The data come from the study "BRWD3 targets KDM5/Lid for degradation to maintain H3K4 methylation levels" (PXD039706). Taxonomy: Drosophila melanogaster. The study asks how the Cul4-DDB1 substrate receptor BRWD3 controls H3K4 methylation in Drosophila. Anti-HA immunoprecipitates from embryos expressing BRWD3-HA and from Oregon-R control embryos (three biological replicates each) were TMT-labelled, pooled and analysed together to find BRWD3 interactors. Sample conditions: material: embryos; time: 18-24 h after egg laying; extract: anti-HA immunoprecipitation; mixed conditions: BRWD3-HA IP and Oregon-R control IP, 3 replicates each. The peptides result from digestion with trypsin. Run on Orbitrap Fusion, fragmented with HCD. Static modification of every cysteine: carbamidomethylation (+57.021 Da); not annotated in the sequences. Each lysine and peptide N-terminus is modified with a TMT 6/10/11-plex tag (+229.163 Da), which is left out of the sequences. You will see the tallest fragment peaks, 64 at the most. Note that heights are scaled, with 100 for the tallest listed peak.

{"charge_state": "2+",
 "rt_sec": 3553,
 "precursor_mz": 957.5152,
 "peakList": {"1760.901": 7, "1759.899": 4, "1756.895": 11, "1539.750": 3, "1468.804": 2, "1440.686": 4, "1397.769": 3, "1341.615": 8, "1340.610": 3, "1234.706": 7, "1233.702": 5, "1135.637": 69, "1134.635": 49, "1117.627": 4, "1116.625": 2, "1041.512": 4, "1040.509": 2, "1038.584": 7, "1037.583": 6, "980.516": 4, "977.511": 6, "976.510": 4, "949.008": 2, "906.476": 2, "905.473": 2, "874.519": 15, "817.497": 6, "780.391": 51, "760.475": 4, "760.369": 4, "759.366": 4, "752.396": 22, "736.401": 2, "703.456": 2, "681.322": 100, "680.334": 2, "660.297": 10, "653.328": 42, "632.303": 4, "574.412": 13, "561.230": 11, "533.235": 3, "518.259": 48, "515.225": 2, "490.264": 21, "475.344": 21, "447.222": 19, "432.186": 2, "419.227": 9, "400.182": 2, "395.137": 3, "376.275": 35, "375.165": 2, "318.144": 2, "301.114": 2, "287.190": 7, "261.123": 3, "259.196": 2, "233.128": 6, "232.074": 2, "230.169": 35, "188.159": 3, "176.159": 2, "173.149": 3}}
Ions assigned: {"y1": 376.275, "y2": 475.344, "y3": 574.412, "y4": 703.456, "y5": 760.475, "y6": 817.497, "y7": 874.519, "y8": 1037.583, "y9": 1134.635, "y10": 1233.702, "b1": 287.190, "b2": 447.222, "b3": 518.259, "b4": 681.322, "b5": 780.391, "b7": 1040.509, "b11": 1340.610, "y9-H2O": 1116.625, "a1": 259.196, "a2": 419.227, "a3": 490.264, "a4": 653.328, "a5": 752.396, "p-NH3^2+": 949.008, "internal CA": 232.074, "internal PY-CO": 233.128, "internal PY": 261.123, "internal GGGE": 301.114, "internal PYG": 318.144, "internal PYGG": 375.165, "internal CAY": 395.137, "internal PYGGG": 432.186, "internal PYGGGE": 561.230, "cleaved tag": 230.169, "y8 iso1": 1038.584, "y9 iso1": 1135.637, "y10 iso1": 1234.706}
Best match: GCAYVPYGGGEVVK, very high
Molecular formula: C81[13C]8H138N18[15N]2O24S
Theoretical neutral mass: 1913.0123 Da
Share of listed intensity explained: 85%
Bonds covered: 13 of 13
Species: Drosophila melanogaster